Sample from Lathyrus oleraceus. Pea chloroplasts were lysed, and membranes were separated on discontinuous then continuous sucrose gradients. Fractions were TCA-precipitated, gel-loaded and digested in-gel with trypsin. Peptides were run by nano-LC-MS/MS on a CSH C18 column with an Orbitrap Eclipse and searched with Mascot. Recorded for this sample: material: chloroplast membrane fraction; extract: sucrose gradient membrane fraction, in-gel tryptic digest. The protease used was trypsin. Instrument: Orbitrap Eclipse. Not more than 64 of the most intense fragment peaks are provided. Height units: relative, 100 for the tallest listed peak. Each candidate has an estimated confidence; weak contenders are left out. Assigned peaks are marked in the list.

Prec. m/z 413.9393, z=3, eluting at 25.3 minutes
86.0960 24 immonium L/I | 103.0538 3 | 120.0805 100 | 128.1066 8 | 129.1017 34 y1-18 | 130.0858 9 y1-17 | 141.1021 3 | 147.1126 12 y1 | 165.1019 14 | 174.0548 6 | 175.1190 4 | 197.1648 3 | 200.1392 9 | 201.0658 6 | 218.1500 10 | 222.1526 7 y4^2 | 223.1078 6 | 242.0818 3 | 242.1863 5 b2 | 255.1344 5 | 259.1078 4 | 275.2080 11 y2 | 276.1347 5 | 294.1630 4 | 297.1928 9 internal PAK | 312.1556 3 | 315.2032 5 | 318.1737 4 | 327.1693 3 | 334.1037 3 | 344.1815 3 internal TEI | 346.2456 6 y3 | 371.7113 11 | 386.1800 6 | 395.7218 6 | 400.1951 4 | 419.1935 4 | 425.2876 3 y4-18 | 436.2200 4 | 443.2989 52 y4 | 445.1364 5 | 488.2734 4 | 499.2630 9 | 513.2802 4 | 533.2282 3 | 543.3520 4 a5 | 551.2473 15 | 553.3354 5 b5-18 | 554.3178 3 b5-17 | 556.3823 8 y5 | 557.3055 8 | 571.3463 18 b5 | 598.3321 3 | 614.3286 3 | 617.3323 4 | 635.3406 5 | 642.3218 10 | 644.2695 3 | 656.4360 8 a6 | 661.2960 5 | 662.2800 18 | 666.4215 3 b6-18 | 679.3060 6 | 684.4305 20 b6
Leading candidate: KIVTEILPAKK
P(correct): 0.99
Also possible: -
PTMs: none
Elemental formula: C58H106N14O15
Precursor mass error: -0.1 ppm
Bond coverage: 7 of 10
Stretches of unproven order: K1-I2, V3-E5